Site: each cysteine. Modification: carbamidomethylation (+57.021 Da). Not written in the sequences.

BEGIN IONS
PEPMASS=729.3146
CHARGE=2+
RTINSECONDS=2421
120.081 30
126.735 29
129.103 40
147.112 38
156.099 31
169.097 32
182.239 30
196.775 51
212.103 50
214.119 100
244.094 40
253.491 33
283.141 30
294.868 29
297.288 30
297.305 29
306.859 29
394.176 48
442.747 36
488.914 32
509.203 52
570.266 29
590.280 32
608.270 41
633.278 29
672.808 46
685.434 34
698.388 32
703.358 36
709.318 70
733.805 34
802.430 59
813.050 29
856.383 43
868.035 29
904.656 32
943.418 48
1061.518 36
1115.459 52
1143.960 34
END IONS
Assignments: 147.112: y1 | 394.176: y3 | 509.203: y4 | 608.270: y5 | 709.318: y6 | 856.383: y7 | 943.418: y8 | 1115.459: y10 | 214.119: b2 | 129.103: y1-H2O | 120.081: imm(F)
Proposed peptides: {"VNEDGSFTVDCSK": "99%"}
Modifications: only the fixed ones; Formula: C59H92N16O25S; Calculated monoisotopic mass: 1456.6140 Da; Precursor mass error: +0.4 ppm; Share of listed intensity explained: 36%; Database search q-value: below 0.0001; Species: Dicentrarchus labrax

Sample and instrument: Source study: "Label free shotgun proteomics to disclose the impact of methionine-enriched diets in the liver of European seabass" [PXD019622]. The sample material stems from Dicentrarchus labrax. Sample details: material: liver; time: 85 days of feeding. Proteins were subjected to digestion with trypsin. Run on Q Exactive.